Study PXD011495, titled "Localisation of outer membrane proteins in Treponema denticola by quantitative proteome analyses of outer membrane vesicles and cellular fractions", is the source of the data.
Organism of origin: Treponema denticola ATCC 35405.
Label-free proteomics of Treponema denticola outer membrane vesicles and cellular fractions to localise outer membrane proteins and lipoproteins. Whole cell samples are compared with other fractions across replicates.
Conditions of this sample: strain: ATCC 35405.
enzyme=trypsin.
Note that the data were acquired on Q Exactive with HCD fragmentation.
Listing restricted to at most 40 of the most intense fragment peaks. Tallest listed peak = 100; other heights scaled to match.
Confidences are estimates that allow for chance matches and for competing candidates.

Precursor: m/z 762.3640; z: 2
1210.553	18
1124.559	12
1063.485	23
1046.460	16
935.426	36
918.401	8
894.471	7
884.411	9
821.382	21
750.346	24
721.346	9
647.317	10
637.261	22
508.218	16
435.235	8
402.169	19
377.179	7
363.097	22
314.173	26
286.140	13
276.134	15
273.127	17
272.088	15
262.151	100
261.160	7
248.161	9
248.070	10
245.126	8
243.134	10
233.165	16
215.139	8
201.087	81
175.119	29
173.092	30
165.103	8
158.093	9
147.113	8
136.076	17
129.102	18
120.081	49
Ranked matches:
  AELFQNAIEMDSR | 99%
Modifications: none
Molecular formula: C64H102N18O23S
Monoisotopic mass: 1522.7086 Da
Precursor error: +3.2 ppm
Bond coverage: 11 of 12
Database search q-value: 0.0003
From protein: Lipoprotein (TDE_2390, Q73JM7)
Location: 227-239
Neutral mass: 1522.713 Da
Matched peaks:
ion	m/z
immonium F	120.081
y1-NH3	158.093
a2	173.092
y1	175.119
b2	201.087
int(EL-CO)	215.139
int(LF-CO)	233.165
int(EL)	243.134
y2-NH3	245.126
int(LF)	261.160
y2	262.151
int(FQ)	276.134
b3	314.173
y3	377.179
y4	508.218
y5	637.261
y6	750.346
y7	821.382
y8-NH3	918.401
y8	935.426
y9-NH3	1046.460
y9	1063.485
y10	1210.553